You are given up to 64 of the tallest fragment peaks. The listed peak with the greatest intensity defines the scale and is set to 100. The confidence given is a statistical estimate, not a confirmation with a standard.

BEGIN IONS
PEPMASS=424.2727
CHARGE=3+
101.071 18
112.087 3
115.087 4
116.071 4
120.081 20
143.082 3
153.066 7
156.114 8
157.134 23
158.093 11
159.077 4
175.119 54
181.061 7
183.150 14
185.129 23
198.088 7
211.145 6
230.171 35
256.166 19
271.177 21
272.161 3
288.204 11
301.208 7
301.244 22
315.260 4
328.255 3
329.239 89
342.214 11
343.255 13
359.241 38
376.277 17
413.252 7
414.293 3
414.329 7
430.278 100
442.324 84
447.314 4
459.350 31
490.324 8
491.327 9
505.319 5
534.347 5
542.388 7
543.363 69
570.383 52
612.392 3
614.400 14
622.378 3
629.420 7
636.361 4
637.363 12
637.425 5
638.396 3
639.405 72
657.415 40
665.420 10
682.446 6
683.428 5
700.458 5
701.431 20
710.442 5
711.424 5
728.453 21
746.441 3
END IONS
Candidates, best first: {"(tmt)-VLQSALAAIR": "99%"}
Elemental formula: C54[13C]4H104N15[15N]O15
Matched intensity: 80%
Protein: Interleukin enhancer-binding factor 2 (ILF2, Q12905)
Organism: Homo sapiens
What each peak is:
175.119: y1
288.204: y2
359.241: y3
430.278: y4
543.363: y5
614.400: y6
701.431: y7
329.239: b1
442.324: b2
570.383: b3
657.415: b4
728.453: b5
158.093: y1-NH3
271.177: y2-NH3
342.214: y3-NH3
413.252: y4-NH3
683.428: y7-H2O
639.405: b4-H2O
710.442: b5-H2O
711.424: b5-NH3
301.244: a1
414.329: a2
542.388: a3
629.420: a4
700.458: a5
115.087: internal AA-CO
143.082: internal AA
157.134: internal AL-CO
159.077: internal SA
185.129: internal AL
256.166: internal ALA
272.161: internal SAL
101.071: imm Q
112.087: imm R-NH3
230.171: whole tag

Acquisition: Species: Homo sapiens. The sample: strain: iPSC line with NKX2-1 GFP and SFTPC tdTomato reporters; material: iPSC-derived alveolar epithelial type 2 cells; genotype: doxycycline-inducible KRAS G12D in AAVS1; extract: whole proteome; tmt mix: doxycycline vs vehicle. The peptides come from proteins digested with trypsin. Spectra were acquired on Q Exactive HF-X. Fragment m/z values are singly charged equivalents where a charge could be assigned, and as recorded otherwise.